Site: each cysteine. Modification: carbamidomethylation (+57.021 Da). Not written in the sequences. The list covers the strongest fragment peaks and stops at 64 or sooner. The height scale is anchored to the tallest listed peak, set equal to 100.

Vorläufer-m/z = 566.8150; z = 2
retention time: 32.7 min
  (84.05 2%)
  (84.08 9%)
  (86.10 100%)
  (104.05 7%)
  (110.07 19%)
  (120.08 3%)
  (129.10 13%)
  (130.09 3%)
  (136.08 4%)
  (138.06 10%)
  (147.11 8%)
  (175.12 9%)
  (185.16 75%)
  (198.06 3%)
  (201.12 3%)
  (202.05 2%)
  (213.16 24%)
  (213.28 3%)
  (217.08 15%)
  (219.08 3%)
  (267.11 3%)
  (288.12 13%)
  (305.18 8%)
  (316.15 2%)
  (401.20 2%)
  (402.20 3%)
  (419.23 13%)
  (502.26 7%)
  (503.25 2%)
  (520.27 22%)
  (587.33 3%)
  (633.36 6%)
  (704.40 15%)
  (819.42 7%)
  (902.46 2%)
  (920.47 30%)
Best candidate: IVTDAITNGTK (confidence 0.99)
Formula: C48H85N13O18
Calculated mass: 1131.6136 Da
Precursor mass error: +1.7 ppm
Matched intensity: 84%
Bonds covered: 8 of 10
From protein: Uncharacterized protein (HYPDE_38163, N0B6R8)
Protein positions: 68-78
Observed mass: 1131.615 Da
Cleavage: one end was not made by the enzyme
Stretches of unproven order: I1-V2, G9-T10
Fragment assignments:
  (84.05 2%) [none]
  (84.08 9%) [imm(K-NH3)]
  (86.10 100%) [imm(L/I)]
  (104.05 7%) [none]
  (110.07 19%) [none]
  (120.08 3%) [none]
  (129.10 13%) [y1-H2O]
  (130.09 3%) [y1-NH3]
  (136.08 4%) [none]
  (138.06 10%) [none]
  (147.11 8%) [y1]
  (175.12 9%) [none]
  (185.16 75%) [a2]
  (198.06 3%) [none]
  (201.12 3%) [internal-VT]
  (202.05 2%) [none]
  (213.16 24%) [b2]
  (213.28 3%) [none]
  (217.08 15%) [internal-TD]
  (219.08 3%) [none]
  (267.11 3%) [none]
  (288.12 13%) [internal-TDA]
  (305.18 8%) [y3]
  (316.15 2%) [internal-VTD]
  (401.20 2%) [y8-H2O(2+)]
  (402.20 3%) [y4-NH3]
  (419.23 13%) [y4]
  (502.26 7%) [y5-H2O]
  (503.25 2%) [y5-NH3]
  (520.27 22%) [y5]
  (587.33 3%) [none]
  (633.36 6%) [y6]
  (704.40 15%) [y7]
  (819.42 7%) [y8]
  (902.46 2%) [y9-H2O]
  (920.47 30%) [y9]

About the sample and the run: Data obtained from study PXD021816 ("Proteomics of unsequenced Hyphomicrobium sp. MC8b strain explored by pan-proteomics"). The sample was sourced from Hyphomicrobium sp. MC8b. Experimental condition: strain: MC8b; material: cells; medium: mineral minimal medium; time: exponential phase; genome: PRJEB40967. For digestion, trypsin was used. Data were collected on Q Exactive HF.